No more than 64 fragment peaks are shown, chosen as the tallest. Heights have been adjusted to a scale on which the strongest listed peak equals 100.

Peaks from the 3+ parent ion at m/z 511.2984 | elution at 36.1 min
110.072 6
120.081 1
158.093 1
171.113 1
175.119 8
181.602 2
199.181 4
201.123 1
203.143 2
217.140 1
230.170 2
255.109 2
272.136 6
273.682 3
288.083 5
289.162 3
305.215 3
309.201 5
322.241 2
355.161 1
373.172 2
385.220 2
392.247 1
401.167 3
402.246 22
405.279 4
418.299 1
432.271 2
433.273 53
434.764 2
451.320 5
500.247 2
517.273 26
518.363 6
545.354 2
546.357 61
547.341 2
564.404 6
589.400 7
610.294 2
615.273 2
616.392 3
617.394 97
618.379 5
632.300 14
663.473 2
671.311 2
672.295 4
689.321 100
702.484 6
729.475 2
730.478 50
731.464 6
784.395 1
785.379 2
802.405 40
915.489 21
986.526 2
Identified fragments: 175.12 is y1, 289.16 is y2, 402.25 is y3, 517.27 is y4, 632.30 is y5, 689.32 is y6, 802.41 is y7, 915.49 is y8, 986.53 is y9, 433.27 is b1, 546.36 is b2, 617.39 is b3, 730.48 is b4, 158.09 is y1-NH3, 272.14 is y2-NH3, 385.22 is y3-NH3, 500.25 is y4-NH3, 615.27 is y5-NH3, 671.31 is y6-H2O, 672.30 is y6-NH3, 784.40 is y7-H2O, 785.38 is y7-NH3, 405.28 is a1, 518.36 is a2, 589.40 is a3, 702.48 is a4, 171.11 is internal IG, 288.08 is internal GDD, 401.17 is internal IGDD, 305.22 is cleaved tag
Match: (+304.21)-QLALIGDDINR (near certain, 99%)
Elemental formula: C60[13C]7H115N17[15N]2O21 | Theoretical neutral mass: 1530.8690 Da | Matched intensity: 88% | Bond coverage: 10 of 10 | Protein's organism: Mus musculus | Order taken from the database: none

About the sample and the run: Species of origin: Mus musculus. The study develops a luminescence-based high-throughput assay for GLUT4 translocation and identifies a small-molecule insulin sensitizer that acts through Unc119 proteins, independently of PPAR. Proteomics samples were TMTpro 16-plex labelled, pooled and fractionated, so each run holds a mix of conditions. Sample conditions: multiplex: pooled TMTpro-16plex channels of mixed experimental conditions. Proteins were digested with trypsin. Instrument = Orbitrap Eclipse; fragmentation = HCD.